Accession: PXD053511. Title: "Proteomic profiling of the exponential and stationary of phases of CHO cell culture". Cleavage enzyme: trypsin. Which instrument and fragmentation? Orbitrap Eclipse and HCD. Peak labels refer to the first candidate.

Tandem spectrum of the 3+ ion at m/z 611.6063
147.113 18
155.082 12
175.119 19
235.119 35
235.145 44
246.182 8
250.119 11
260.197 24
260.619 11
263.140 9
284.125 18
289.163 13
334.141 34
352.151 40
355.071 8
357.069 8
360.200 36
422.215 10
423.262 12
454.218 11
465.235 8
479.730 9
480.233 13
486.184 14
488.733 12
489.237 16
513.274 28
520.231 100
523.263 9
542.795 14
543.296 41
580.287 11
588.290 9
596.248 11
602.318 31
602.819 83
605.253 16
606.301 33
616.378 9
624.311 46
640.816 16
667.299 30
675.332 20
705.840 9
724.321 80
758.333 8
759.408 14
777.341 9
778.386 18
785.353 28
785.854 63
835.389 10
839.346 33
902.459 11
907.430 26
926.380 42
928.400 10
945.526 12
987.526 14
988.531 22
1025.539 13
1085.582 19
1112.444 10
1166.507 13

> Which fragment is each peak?
175.119 -> y1+ +R; 289.163 -> y2+ +N; 360.200 -> y3+ +A; 520.231 -> y4+ +C[+57.0215]; 260.619 -> y4++; 667.299 -> y5+ +F; 724.321 -> y6+ +G; 839.346 -> y7+ +D; 926.380 -> y8+ +S; 1112.444 -> y10+ +GE; 605.253 -> y11++ +P; 422.215 -> b4+; 523.263 -> b5+ +T; 624.311 -> b6+ +T; 778.386 -> b8+ +PG; 907.430 -> b9+ +E; 454.218 -> b9++; 1166.507 -> b12+ +SDG; 596.248 -> y11-H2O++; 606.301 -> b6-H2O+; 488.733 -> b10-H2O++; 155.082 -> int. PG; 284.125 -> int. PGE; 486.184 -> int. PGESD

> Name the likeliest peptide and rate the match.
* GLNHTTPGESDGFC[+57.0215]ANR	0.99